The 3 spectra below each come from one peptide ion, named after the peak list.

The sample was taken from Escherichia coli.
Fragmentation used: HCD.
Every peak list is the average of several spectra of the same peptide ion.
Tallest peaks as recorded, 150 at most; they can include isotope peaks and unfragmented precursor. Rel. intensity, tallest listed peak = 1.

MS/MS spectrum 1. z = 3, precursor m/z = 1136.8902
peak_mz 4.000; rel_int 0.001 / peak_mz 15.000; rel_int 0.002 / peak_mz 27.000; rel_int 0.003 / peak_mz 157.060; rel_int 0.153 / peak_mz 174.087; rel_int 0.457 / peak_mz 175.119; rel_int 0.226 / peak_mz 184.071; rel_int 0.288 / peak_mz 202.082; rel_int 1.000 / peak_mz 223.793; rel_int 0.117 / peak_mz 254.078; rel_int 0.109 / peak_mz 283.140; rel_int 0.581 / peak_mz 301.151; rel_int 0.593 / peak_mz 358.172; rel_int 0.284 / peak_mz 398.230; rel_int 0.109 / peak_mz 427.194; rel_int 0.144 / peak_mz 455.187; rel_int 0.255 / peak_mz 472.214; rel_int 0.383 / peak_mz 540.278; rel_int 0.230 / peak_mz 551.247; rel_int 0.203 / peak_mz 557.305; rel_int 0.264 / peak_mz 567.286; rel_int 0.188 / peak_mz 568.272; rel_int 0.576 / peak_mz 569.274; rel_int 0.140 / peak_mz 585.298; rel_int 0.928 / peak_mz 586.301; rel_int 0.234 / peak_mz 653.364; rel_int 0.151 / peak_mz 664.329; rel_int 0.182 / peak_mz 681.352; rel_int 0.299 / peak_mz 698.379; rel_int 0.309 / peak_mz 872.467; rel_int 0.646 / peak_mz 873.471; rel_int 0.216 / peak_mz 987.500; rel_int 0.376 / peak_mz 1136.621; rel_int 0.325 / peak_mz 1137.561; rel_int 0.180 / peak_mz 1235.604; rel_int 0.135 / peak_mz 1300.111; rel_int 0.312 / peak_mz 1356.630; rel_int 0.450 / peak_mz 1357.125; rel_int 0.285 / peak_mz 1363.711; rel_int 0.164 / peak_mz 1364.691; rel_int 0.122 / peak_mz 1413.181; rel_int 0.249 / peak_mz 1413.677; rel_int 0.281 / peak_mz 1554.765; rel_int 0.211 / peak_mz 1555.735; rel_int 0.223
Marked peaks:
* 174.087 = a_2
* 175.119 = y_1
* 184.071 = b_2-H2O
* 202.082 = b_2
* 283.140 = b_3-H2O
* 301.151 = b_3
* 358.172 = b_4
* 455.187 = b_5-NH3
* 472.214 = b_5
* 557.305 = a_6
* 567.286 = b_6-H2O
* 568.272 = b_6-NH3
* 569.274 = b_6-NH3+i
* 585.298 = b_6
* 586.301 = b_6+i
* 681.352 = b_7-NH3
* 698.379 = b_7
* 872.467 = y_8
* 873.471 = y_8+i
* 987.500 = y_9
* 1554.765 = y_29^2
Putative IDs: {"NSVGNLILSAEHQGGNIC[+57.0215]IEVTDDGAGLNRER": "high"}
Modifications: carbamidomethylation on C18; From protein: Chemotaxis protein CheA (cheA, P07363); Taxon: Escherichia coli

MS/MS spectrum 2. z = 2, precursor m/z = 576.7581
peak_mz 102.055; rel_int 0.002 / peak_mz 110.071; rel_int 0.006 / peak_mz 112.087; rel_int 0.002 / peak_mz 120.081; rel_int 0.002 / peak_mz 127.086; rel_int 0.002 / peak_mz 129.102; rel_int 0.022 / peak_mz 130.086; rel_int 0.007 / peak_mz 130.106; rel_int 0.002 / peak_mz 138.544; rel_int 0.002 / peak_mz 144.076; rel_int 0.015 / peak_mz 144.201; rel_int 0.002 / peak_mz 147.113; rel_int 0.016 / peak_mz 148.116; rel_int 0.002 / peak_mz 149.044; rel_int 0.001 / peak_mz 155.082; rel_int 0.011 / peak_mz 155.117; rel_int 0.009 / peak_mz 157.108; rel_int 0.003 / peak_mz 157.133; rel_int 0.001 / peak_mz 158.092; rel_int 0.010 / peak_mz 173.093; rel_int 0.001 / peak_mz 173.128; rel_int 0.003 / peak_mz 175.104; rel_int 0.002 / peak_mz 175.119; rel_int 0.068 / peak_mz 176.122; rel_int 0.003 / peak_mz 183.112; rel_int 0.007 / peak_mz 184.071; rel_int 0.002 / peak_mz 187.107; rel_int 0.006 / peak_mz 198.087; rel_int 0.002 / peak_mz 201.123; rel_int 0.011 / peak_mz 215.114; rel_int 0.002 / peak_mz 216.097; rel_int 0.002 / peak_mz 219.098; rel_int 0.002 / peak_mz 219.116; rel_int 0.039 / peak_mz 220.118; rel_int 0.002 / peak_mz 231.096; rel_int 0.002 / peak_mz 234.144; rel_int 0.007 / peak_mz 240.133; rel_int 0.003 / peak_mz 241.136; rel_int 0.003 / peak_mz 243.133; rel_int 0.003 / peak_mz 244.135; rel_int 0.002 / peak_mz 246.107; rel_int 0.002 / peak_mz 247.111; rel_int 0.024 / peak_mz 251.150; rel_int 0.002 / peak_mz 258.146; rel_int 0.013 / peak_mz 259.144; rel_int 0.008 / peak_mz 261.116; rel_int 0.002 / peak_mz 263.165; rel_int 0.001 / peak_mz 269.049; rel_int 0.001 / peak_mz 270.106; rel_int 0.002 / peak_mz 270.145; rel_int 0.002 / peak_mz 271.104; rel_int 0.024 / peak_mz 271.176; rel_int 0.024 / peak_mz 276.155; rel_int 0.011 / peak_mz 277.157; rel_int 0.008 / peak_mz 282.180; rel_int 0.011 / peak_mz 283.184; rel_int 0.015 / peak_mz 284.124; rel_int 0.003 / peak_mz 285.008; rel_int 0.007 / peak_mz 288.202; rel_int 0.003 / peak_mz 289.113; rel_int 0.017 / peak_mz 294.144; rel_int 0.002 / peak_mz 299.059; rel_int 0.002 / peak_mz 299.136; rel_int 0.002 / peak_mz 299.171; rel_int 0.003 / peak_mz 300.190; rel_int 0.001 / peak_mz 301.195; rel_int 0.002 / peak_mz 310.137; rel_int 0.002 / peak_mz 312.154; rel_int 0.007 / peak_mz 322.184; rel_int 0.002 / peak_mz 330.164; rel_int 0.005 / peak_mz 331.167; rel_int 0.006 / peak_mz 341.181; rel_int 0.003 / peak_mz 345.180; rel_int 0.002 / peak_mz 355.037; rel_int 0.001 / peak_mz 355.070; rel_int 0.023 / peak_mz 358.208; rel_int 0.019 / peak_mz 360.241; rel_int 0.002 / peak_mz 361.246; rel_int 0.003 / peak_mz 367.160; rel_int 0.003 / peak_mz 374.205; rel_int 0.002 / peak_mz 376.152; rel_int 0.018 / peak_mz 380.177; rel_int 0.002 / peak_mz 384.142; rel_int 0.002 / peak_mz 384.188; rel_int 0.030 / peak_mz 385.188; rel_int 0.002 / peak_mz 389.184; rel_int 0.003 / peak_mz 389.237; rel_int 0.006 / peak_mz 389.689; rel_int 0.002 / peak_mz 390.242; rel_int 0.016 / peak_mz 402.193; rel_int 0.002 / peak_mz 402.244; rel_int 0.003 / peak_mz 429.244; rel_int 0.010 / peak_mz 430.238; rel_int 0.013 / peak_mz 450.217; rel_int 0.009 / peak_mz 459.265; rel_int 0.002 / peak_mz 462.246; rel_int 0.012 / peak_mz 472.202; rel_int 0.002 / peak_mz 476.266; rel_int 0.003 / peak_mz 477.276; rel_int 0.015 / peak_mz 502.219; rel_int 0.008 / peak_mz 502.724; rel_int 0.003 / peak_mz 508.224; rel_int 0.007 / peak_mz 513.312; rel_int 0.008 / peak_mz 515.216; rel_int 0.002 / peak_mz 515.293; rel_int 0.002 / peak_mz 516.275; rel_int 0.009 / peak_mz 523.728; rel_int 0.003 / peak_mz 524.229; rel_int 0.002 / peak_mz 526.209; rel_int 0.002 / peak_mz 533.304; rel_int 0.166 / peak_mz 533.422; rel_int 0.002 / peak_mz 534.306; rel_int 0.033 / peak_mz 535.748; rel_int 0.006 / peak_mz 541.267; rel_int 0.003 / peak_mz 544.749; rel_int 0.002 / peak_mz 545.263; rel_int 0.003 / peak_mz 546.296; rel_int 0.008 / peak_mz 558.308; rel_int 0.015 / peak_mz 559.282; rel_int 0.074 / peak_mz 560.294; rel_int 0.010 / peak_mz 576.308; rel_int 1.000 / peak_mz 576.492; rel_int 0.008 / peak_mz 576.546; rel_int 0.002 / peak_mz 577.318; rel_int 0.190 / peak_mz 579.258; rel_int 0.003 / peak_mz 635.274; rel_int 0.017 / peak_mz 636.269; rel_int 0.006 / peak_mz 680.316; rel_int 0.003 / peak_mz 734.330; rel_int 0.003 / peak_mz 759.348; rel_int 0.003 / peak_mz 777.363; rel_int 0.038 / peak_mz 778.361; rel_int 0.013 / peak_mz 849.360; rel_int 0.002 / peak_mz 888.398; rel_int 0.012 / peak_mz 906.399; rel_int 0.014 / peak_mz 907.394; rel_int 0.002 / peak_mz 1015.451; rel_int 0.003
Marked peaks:
* 102.055 = imm(E)
* 129.102 = y_1-H2O
* 130.086 = y_1-NH3
* 130.106 = y_1-H2O+i
* 147.113 = y_1
* 148.116 = y_1+i
* 183.112 = b_2-CH4SO
* 219.116 = a_2
* 220.118 = a_2+i
* 234.144 = y_2
* 247.111 = b_2
* 312.154 = b_3-CH4SO
* 345.180 = y_3-H2O
* 376.152 = b_3
* 380.177 = y_7-H2O^2
* 389.184 = y_7^2
* 389.689 = y_7^2+i
* 450.217 = y_4
* 544.749 = prec-CH4SO^2
* 579.258 = y_5
* 680.316 = y_6
* 759.348 = y_7-H2O
* 777.363 = y_7
* 778.361 = y_7+i
* 888.398 = y_8-H2O
* 906.399 = y_8
* 907.394 = y_8+i
Putative IDs: {"M[+15.9949]VEPTESESK": "very high"}
Modifications: oxidation on M1; From protein: Glycine dehydrogenase (decarboxylating) (gcvP, P33195); Taxon: Escherichia coli

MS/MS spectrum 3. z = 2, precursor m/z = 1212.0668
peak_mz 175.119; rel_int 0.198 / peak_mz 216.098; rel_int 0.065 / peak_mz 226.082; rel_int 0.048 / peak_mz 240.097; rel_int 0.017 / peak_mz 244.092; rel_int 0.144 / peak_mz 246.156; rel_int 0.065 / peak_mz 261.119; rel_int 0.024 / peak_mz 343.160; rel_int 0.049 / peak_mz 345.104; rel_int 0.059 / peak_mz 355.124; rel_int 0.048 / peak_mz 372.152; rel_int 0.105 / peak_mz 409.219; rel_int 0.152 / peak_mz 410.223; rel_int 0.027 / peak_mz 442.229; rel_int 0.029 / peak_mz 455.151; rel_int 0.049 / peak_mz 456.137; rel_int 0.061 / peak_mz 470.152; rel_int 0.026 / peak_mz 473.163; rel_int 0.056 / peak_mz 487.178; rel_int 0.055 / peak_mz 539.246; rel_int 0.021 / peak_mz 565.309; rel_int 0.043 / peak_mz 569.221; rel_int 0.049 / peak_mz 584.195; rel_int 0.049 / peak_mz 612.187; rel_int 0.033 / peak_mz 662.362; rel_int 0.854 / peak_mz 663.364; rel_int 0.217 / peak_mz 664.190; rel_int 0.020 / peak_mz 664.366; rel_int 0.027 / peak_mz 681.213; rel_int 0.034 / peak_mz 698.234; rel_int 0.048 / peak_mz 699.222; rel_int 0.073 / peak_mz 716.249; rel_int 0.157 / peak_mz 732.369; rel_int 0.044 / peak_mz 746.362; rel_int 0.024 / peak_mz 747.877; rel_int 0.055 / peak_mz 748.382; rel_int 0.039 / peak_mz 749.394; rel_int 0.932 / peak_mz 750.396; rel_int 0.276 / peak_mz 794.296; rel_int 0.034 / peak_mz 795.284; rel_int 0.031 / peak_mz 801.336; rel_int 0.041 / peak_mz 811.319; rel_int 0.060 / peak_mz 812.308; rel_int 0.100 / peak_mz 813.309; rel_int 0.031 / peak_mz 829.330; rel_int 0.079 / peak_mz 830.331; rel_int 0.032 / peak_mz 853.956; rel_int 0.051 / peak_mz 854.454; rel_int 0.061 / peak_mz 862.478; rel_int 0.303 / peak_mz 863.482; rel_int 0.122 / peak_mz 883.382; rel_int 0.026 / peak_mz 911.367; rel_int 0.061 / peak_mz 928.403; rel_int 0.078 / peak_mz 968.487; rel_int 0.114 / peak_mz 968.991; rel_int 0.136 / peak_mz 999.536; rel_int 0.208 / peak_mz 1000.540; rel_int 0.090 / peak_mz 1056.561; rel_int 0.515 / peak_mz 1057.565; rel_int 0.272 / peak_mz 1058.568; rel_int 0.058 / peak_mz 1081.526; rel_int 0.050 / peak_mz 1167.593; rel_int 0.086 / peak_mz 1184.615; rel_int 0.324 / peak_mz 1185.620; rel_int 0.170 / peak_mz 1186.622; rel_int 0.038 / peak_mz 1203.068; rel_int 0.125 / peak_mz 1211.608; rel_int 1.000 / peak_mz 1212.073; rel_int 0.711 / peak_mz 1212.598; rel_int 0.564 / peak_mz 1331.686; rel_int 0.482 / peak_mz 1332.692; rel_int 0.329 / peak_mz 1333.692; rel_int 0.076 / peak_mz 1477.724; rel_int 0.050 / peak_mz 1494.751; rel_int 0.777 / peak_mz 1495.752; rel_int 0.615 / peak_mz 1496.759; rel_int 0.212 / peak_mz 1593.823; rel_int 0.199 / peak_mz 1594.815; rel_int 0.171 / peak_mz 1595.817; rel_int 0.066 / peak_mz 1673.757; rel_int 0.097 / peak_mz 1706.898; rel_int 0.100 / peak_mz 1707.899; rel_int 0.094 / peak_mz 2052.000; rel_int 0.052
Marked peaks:
* 175.119 = y_1
* 216.098 = internal QD-CO
* 244.092 = internal QD
* 246.156 = y_2
* 343.160 = internal GGDL
* 345.104 = internal DGGD
* 355.124 = b_3-H2O
* 409.219 = y_3
* 410.223 = y_3+i
* 470.152 = b_4-H2O
* 565.309 = y_5
* 584.195 = b_6-H2O
* 662.362 = y_6
* 663.364 = y_6+i
* 664.366 = y_6+2i
* 699.222 = b_7-H2O
* 732.369 = y_7-NH3
* 747.877 = y_13^2
* 748.382 = y_13^2+i
* 749.394 = y_7
* 750.396 = y_7+i
* 812.308 = b_8-H2O
* 813.309 = b_8-H2O+i
* 853.956 = y_15^2
* 854.454 = y_15^2+i
* 862.478 = y_8
* 863.482 = y_8+i
* 911.367 = b_9-H2O
* 968.487 = y_18^2
* 968.991 = y_18^2+i
* 999.536 = y_9
* 1000.540 = y_9+i
* 1056.561 = y_10
* 1057.565 = y_10+i
* 1058.568 = y_10+2i
* 1081.526 = y_20-NH3^2
* 1167.593 = y_11-NH3
* 1184.615 = y_11
* 1185.620 = y_11+i
* 1186.622 = y_11+2i
* 1203.068 = prec-H2O^2
* 1212.073 = prec^2
* 1331.686 = y_12
* 1332.692 = y_12+i
* 1333.692 = y_12+2i
* 1477.724 = y_13-NH3
* 1494.751 = y_13
* 1495.752 = y_13+i
* 1496.759 = y_13+2i
* 1593.823 = y_14
* 1594.815 = y_14+i
* 1595.817 = y_14+2i
* 1706.898 = y_15
* 1707.899 = y_15+i
Putative IDs: {"N[+0.9840]EQDGGDLVYFQGHISPGVYAR": "high"}
Modifications: deamidation on N1; From protein: Pyruvate dehydrogenase E1 component (aceE, P0AFG8); Taxon: Escherichia coli